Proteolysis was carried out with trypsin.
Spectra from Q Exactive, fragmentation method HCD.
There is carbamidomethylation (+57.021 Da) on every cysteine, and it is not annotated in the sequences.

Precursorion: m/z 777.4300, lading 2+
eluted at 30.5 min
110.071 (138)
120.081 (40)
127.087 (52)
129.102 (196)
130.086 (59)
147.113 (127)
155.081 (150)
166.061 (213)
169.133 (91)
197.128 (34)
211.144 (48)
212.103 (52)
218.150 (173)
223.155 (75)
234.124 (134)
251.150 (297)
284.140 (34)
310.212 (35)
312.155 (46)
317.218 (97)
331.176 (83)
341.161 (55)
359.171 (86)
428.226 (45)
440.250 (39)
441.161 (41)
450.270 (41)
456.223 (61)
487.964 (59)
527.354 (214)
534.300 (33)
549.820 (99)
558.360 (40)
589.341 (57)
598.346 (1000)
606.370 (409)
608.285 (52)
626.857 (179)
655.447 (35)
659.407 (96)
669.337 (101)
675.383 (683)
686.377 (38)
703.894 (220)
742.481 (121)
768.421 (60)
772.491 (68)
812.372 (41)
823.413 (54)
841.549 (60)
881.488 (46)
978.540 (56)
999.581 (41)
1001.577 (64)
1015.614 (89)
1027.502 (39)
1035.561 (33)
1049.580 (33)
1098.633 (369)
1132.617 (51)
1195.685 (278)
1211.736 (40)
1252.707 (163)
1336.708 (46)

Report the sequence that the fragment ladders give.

For precursor m/z 777.4300 and charge 2+: neutral mass 1552.845 Da.

y series, reading in from the C-terminus, initial value water plus a proton (19.018):
y1 147.113: +128.095 = K
y2 218.150: +71.037 = A
y3 317.218: +99.068 = V
y5 527.354: +210.136 = a mass that would fit L/I + P
y6 655.447: +128.093 = K
y7 742.481: +87.034 = S
y8 841.549: +99.068 = V
y9 1001.577: +160.028 = C(+57.02)
y10 1098.633: +97.056 = P
y11 1195.685: +97.052 = P
y12 1252.707: +57.022 = G
Last y -> MH+ (whole peptide): 301.15 = a gap, left open

The b ladder begins at 1.007 (a proton) and is read from the N-terminus:
b 359.171: +358.164 = a gap, left open
b 456.223: +97.052 = P
b 812.372: +356.149 = a gap, left open
b 1027.502: +215.130 = a mass that would fit K + S
b 1336.708: +309.206 = a gap, left open
The last b ion falls 199.13 short of MH+ minus water, which corresponds to a mass that would fit A + K

These steps get as far as <301.15>GPPCVSK<210.136>VAK, leaving the gaps open.

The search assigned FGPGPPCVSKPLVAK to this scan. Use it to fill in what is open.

Gap 301.15 -> FGP (301.143)
Gap 210.136 -> PL (210.137)
Its calculated mass is 1552.844 Da, and the precursor gives 1552.845.

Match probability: 0.99
Fragment annotation:
120.08: imm. F
127.09: int GP-28
129.10: y1-18
130.09: y1-17
147.11: y1
155.08: int GP
211.14: int PL
212.10: int GPG
218.15: y2
284.14: b3-18
310.21: int PLV
317.22: y3
331.18: a4
341.16: b4-18
359.17: b4
428.23: a5
456.22: b5
527.35: y5
549.82: y10(2+)
589.34: y11-18(2+)
598.35: y11(2+)
608.29: int PGPPCV
626.86: y12(2+)
655.45: y6
669.34: int PPCVSK
675.38: y13(2+)
703.89: y14(2+)
742.48: y7
768.42: parent-18(2+)
812.37: b8
841.55: y8
1001.58: y9
1027.50: b10
1098.63: y10
1195.69: y11
1252.71: y12
1336.71: b13